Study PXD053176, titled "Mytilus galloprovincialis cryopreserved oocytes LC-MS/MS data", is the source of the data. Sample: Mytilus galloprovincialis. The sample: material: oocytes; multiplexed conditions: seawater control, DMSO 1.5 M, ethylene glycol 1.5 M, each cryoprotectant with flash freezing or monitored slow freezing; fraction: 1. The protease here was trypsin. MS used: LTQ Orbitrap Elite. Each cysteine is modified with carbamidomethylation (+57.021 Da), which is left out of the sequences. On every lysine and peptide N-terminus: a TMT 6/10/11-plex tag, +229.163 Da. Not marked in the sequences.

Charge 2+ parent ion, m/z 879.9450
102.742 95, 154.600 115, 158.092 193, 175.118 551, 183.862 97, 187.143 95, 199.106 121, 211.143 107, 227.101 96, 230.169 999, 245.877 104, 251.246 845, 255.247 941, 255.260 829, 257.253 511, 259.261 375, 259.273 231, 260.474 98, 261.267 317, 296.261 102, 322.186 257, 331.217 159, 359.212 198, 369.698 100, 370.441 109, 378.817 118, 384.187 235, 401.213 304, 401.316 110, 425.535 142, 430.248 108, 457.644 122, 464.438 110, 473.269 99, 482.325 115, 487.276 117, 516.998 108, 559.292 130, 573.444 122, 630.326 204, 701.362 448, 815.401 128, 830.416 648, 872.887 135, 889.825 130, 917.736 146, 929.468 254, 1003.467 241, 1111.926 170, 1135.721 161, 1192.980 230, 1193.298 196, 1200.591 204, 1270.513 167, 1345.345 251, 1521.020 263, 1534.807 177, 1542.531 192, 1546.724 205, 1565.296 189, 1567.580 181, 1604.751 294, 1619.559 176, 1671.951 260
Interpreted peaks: 175.118 [y1] | 401.213 [y3] | 830.416 [y7] | 1200.591 [y11] | 359.212 [b1] | 430.248 [b2] | 559.292 [b3] | 630.326 [b4] | 701.362 [b5] | 929.468 [b7] | 158.092 [y1-NH3] | 384.187 [y3-NH3] | 331.217 [a1] | 230.169 [whole tag]
Suggested sequence: EAEAAIDQGIMPER (0.99)
Mods: only the fixed ones | Error: -3.8 ppm | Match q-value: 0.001 | Species: Mytilus galloprovincialis | Precursor neutral mass: 1757.875 Da